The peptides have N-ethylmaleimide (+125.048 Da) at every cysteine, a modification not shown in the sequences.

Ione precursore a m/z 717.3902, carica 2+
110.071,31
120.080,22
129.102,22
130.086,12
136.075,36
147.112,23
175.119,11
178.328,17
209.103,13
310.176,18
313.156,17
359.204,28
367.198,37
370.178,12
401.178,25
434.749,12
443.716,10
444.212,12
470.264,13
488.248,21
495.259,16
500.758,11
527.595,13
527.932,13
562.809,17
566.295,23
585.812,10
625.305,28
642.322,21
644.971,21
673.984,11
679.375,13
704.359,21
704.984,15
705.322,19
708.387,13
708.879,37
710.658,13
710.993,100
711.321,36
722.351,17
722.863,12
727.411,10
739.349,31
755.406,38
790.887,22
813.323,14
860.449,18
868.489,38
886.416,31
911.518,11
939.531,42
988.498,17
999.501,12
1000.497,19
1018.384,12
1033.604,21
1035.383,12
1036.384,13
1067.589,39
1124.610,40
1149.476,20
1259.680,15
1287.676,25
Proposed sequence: REDLQILAQGYK (very strong)
Modified residues: none | Explained intensity: 44% | Bond coverage: 8 of 11 | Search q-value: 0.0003 | Order not fixed by the main ion series: R1-D3, L4-Q5
Fragment annotation:
110.071,31 [?]
120.080,22 [?]
129.102,22 [y1-H2O]
130.086,12 [y1-NH3]
136.075,36 [imm. Y]
147.112,23 [y1]
175.119,11 [?]
178.328,17 [?]
209.103,13 [?]
310.176,18 [y2]
313.156,17 [?]
359.204,28 [?]
367.198,37 [y3]
370.178,12 [?]
401.178,25 [b3]
434.749,12 [b7²⁺]
443.716,10 [?]
444.212,12 [?]
470.264,13 [b8²⁺]
488.248,21 [?]
495.259,16 [y4]
500.758,11 [?]
527.595,13 [?]
527.932,13 [?]
562.809,17 [b10²⁺]
566.295,23 [y5]
585.812,10 [?]
625.305,28 [?]
642.322,21 [b5]
644.971,21 [?]
673.984,11 [?]
679.375,13 [y6]
704.359,21 [?]
704.984,15 [?]
705.322,19 [?]
708.387,13 [parent-H2O²⁺]
708.879,37 [parent-NH3²⁺]
710.658,13 [?]
710.993,100 [?]
711.321,36 [?]
722.351,17 [?]
722.863,12 [?]
727.411,10 [a6]
739.349,31 [?]
755.406,38 [b6]
790.887,22 [?]
813.323,14 [?]
860.449,18 [?]
868.489,38 [b7]
886.416,31 [?]
911.518,11 [?]
939.531,42 [b8]
988.498,17 [?]
999.501,12 [?]
1000.497,19 [?]
1018.384,12 [?]
1033.604,21 [y9]
1035.383,12 [?]
1036.384,13 [?]
1067.589,39 [b9]
1124.610,40 [b10]
1149.476,20 [?]
1259.680,15 [y11-H2O]
1287.676,25 [b11]

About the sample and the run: The study's record names Yarrowia lipolytica and Rhodotorula toruloides. Protein digestion was performed with trypsin. The technique used to fragment the peptides was HCD.